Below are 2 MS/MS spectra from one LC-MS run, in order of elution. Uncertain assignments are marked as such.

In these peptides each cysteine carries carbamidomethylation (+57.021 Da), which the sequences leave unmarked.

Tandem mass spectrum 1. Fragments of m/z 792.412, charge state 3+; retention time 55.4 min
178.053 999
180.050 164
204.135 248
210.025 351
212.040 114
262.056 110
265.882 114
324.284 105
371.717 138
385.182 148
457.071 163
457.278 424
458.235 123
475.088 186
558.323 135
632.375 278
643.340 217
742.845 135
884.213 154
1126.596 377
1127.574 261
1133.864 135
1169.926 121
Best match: no reliable match

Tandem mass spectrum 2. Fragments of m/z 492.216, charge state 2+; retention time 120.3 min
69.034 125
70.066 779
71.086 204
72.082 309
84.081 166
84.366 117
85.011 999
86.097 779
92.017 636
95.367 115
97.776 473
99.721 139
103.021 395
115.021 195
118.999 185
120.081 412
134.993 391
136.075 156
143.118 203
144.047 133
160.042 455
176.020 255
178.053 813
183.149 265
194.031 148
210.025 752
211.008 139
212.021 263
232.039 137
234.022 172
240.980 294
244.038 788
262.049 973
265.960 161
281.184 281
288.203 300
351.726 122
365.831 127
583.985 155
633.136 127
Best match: no peptide assigned

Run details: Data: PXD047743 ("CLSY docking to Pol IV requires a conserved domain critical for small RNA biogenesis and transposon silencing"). In terms of species, the sample is from Arabidopsis thaliana. Sample conditions: material: flowers, immunoprecipitated. The digestion used trypsin. Spectra were acquired on Q Exactive.